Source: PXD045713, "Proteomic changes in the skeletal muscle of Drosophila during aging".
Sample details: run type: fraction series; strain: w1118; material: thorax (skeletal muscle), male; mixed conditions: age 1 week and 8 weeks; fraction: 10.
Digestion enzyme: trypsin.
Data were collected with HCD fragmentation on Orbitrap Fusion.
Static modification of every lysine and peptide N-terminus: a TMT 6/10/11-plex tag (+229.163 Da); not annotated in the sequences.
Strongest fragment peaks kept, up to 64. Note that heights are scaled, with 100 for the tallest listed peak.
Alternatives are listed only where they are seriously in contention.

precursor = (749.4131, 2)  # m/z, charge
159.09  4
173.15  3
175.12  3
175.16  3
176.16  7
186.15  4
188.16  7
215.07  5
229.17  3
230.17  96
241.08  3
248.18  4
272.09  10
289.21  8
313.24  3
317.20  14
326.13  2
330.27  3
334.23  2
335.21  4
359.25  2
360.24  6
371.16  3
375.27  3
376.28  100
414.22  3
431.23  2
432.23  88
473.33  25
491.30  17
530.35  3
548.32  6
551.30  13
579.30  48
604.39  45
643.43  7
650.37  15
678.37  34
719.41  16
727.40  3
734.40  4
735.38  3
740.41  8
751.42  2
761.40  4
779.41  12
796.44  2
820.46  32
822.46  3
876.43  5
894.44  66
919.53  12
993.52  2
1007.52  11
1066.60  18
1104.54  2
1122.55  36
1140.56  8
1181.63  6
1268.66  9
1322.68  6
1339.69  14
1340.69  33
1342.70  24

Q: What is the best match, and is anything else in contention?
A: SDFVTDLDK
Conf.: 0.99

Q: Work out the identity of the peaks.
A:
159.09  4 ?
173.15  3 ?
175.12  3 ?
175.16  3 ?
176.16  7 ?
186.15  4 ?
188.16  7 ?
215.07  5 ?
229.17  3 ?
230.17  96 intact tag
241.08  3 ?
248.18  4 ?
272.09  10 ?
289.21  8 a1
313.24  3 ?
317.20  14 b1
326.13  2 ?
330.27  3 ?
334.23  2 ?
335.21  4 ?
359.25  2 y1-NH3
360.24  6 ?
371.16  3 ?
375.27  3 ?
376.28  100 y1
414.22  3 b2-H2O
431.23  2 ?
432.23  88 b2
473.33  25 ?
491.30  17 y2
530.35  3 ?
548.32  6 ?
551.30  13 a3
579.30  48 b3
604.39  45 y3
643.43  7 ?
650.37  15 a4
678.37  34 b4
719.41  16 y4
727.40  3 ?
734.40  4 ?
735.38  3 ?
740.41  8 precursor-H2O 2+
751.42  2 a5
761.40  4 b5-H2O
779.41  12 b5
796.44  2 ?
820.46  32 y5
822.46  3 ?
876.43  5 b6-H2O
894.44  66 b6
919.53  12 y6
993.52  2 ?
1007.52  11 b7
1066.60  18 y7
1104.54  2 b8-H2O
1122.55  36 b8
1140.56  8 ?
1181.63  6 y8
1268.66  9 ?
1322.68  6 ?
1339.69  14 ?
1340.69  33 ?
1342.70  24 ?

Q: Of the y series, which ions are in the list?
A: y1, y2, y3, y4, y5, y6, y7 and y8.

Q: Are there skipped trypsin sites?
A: There are none.